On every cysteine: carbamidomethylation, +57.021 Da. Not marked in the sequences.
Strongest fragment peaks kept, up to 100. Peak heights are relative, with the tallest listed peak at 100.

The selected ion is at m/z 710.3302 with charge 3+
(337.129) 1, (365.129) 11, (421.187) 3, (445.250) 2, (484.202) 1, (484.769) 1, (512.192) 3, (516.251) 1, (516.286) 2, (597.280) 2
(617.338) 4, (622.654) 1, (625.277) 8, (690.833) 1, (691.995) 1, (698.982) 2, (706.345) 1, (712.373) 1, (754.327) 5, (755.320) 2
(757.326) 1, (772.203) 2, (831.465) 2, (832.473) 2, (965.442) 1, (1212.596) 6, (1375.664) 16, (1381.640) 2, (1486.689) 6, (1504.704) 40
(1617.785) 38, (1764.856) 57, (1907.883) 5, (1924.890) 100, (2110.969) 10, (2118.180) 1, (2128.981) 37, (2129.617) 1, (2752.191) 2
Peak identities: y4 = 445.250 | y5 +A = 516.286 | y6 +T = 617.338 | y7 +K[+86.0368] = 831.465 | y8²⁺ +H = 484.769 | y10 +ED = 1212.596 | y11 +Y = 1375.664 | y12 +E = 1504.704 | y13 +L = 1617.785 | y14 +F = 1764.856 | y15 +C = 1924.890 | b3 +GFC = 365.129 | b4 +F = 512.192 | b5 +L = 625.277 | b6 +E = 754.327 | y12-H2O = 1486.689 | y15-NH3 = 1907.883 | a3 = 337.129 | a4 = 484.202 | prec = 2128.981
Interpretation: GFCFLEYEDHK[+86.0368]TAAQAR (good)
Modifications: hydroxyisobutyrylation on K11
Chemical formula: C94H137N25O30S
Precursor mass error: +0.2 ppm
Matched intensity: 90%
Cleavages seen: 11 of 16
Residues the ladder does not order: G1-F2, E8-D9, A14-R17

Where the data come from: Species of origin: Mus musculus. Conditions of this sample: material: kidney. Protein digestion was performed with trypsin. Instrument of acquisition: timsTOF Pro. The peak lists were processed by MaxQuant, which moves fragments of known charge to their 1+ m/z.